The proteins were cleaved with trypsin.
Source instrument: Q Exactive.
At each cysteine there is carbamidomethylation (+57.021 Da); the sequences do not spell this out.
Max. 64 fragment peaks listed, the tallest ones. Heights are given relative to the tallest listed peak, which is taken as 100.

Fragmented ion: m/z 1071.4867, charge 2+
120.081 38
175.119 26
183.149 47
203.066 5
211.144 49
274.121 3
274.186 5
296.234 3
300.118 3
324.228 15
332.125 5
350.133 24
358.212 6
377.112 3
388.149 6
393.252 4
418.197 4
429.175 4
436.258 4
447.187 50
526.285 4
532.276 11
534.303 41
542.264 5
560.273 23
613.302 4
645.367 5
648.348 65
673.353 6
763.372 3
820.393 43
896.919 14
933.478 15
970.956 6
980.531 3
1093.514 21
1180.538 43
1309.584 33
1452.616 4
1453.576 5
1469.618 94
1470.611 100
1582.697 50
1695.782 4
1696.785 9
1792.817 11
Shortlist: {"SDFPIICESCLGDNPYVR": "firm"}
PTMs: only the fixed ones
Precursor error: +1.4 ppm
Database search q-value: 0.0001
Neutral mass: 2140.959 Da
Fragment matches:
y12 isotope 1470.61
y12 1469.62
y5 648.35
y13 1582.70
b4 447.19
PI internal 211.14
PI-CO internal 183.15
y7 820.39
y10 1180.54
y4 534.30
imm(F) 120.08
y11 1309.58
y1 175.12
b3 350.13
b5 560.27
y9 1093.51
y8 933.48
PII internal 324.23
y15²⁺ 896.92
a5 532.28
y15 1792.82
FPI internal 358.21
b6 673.35
b5-H2O 542.26
b3-H2O 332.13
y2 274.19
b2 203.07
PIICE internal 613.30
b4-H2O 429.18
y14 1695.78
IC internal 274.12
CES internal 377.11
y6 763.37